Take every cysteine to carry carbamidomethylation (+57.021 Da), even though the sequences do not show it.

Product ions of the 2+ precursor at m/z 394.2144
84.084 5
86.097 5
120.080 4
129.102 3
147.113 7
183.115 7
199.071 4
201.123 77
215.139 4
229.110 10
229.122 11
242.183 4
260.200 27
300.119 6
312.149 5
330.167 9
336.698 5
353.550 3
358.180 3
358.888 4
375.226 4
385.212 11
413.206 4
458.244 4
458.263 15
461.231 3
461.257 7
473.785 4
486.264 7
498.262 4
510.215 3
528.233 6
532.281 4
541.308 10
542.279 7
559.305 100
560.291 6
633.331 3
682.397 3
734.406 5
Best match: DPSLDLK
Confidence: low, 50%
Also possible: PSLDDLK, low, 45%
Different peptides fit this precursor.
Observed mass: 786.414 Da
Peaks accounted for, assuming the first:
  86.097 imm. L/I
  129.102 y1-H2O
  147.113 y1
  260.200 y2
  300.119 b3
  336.698 y6++
  375.226 y3
  385.212 p-H2O++
  413.206 b4
  528.233 b5

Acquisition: The material is from Homo sapiens. Proteins were proteolysed with trypsin. Data were collected on TripleTOF 5600.